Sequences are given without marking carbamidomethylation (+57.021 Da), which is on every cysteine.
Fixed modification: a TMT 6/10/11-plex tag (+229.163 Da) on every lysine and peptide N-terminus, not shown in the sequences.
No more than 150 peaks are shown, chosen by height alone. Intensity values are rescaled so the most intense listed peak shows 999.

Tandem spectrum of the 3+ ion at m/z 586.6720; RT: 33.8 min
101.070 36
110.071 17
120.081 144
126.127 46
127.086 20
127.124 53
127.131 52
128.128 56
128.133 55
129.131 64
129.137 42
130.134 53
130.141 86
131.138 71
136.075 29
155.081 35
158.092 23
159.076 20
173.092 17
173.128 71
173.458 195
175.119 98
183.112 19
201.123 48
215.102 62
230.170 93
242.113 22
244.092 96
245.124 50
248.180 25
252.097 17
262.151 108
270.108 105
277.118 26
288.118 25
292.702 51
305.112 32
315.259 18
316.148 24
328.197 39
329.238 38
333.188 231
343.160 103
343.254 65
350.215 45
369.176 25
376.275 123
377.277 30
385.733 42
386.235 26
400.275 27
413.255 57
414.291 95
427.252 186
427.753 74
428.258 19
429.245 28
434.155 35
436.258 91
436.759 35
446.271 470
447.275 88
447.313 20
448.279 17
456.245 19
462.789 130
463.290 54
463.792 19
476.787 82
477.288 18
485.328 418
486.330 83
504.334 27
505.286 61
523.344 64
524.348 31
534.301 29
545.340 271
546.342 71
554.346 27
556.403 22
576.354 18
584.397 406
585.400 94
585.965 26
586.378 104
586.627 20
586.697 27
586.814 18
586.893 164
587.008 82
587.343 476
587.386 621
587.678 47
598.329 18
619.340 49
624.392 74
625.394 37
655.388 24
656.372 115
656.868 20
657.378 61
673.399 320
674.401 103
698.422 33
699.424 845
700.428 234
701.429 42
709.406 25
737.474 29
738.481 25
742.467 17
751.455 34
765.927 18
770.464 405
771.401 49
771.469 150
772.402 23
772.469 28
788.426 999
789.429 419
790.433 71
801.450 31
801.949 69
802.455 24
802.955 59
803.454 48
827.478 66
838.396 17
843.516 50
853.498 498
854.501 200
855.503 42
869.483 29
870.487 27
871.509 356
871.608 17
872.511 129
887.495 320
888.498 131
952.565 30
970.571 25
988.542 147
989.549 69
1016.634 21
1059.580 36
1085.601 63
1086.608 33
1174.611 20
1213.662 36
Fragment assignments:
101.070 → imm Q
126.127 → reporter ion
127.124 → reporter ion
127.131 → reporter ion
128.128 → reporter ion
128.133 → reporter ion
129.131 → reporter ion
129.137 → reporter ion
130.134 → reporter ion
130.141 → reporter ion
131.138 → reporter ion
155.081 → AT-18 internal
158.092 → y1-17
159.076 → AS internal
173.092 → AT internal
173.128 → TV-28 internal
175.119 → y1
183.112 → TV-18 internal
201.123 → TV internal
215.102 → VD internal
230.170 → whole tag
244.092 → N(deam)Q internal
245.124 → y2-17
262.151 → y2
270.108 → DAT-18 internal
288.118 → DAT internal
315.259 → a1
316.148 → TVN(deam) internal
328.197 → y6-18^2+
333.188 → y3
343.160 → VN(deam)Q internal
343.254 → b1
414.291 → b2
429.245 → y4-17
446.271 → y4
447.275 → y4 iso1
448.279 → y4 iso2
456.245 → N(deam)QVL internal
485.328 → b3
486.330 → b3 iso1
545.340 → y5
546.342 → y5 iso1
556.403 → a4
584.397 → b4
585.400 → b4 iso1
655.388 → y6-18
656.372 → y6-17
657.378 → y6-17 iso1
673.399 → y6
674.401 → y6 iso1
699.424 → b5
700.428 → b5 iso1
701.429 → b5 iso2
742.467 → a6
770.464 → b6
771.401 → y7-17
771.469 → b6 iso1
772.402 → y7-17 iso1
772.469 → b6 iso2
788.426 → y7
789.429 → y7 iso1
790.433 → y7 iso2
843.516 → a7
853.498 → b7-18
854.501 → b7-18 iso1
855.503 → b7-18 iso2
869.483 → y8-18
870.487 → y8-18 iso1
871.509 → b7
872.511 → b7 iso1
887.495 → y8
888.498 → y8 iso1
952.565 → b8-18
970.571 → b8
988.542 → y9
989.549 → y9 iso1
1059.580 → y10
1085.601 → b9
1086.608 → b9 iso1
1174.611 → y11
1213.662 → b10
Rank 1: LAAVDATVN(deam)QVLASR
Probability: 99%
Chemical formula: C73[13C]4H133N20[15N]O25 | Mass error: +3.2 ppm | Intensity explained: 70% | Protein: Protein disulfide-isomerase A6 (PDIA6, Q15084) | Protein positions: 217-231 | Protein's organism: Homo sapiens | Neutral mass: 1756.994 Da | Residues whose order the peaks leave open: none

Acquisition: The biological source of the sample is Homo sapiens. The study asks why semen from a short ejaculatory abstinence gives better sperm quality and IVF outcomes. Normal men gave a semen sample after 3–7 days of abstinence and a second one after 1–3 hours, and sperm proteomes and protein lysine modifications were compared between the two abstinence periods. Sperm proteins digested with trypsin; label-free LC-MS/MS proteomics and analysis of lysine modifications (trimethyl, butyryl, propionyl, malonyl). Sample details: material: sperm from semen; clinical group: normal. The proteins had been digested by trypsin. Peptides were fragmented with HCD and the spectra were recorded on Orbitrap Fusion.